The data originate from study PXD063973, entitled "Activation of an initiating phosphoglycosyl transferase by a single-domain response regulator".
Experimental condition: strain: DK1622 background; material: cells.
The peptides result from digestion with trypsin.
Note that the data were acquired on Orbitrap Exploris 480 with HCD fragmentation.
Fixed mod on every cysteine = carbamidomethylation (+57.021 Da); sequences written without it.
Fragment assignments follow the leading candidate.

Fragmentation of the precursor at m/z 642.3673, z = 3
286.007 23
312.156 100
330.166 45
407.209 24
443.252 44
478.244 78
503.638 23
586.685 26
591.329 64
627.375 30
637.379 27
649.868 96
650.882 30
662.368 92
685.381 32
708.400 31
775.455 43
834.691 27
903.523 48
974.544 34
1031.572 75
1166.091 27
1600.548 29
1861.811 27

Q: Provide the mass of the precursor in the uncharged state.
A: 1924.080 Da, from (m/z − 1.00728) × 3.

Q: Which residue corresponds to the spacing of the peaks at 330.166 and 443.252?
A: The gap is 113.086, which matches leucine or isoleucine (L/I), residue mass 113.084.

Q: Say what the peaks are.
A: 407.209 (y3), 478.244 (y4), 591.329 (y5), 662.368 (y6), 775.455 (y7), 903.523 (y9), 974.544 (y10), 1031.572 (y11), 649.868 (y14++), 685.381 (y15++), 330.166 (b3), 443.252 (b4), 627.375 (b6), 312.156 (b3-H2O)

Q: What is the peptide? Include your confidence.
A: DTLLLAPGIGAGALALATMR
Chance of being right: 0.99
Not ruled out: none

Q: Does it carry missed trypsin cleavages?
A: No site was missed.

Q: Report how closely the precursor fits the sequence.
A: m/z calculated: 642.3678. Resulting error: -0.8 ppm.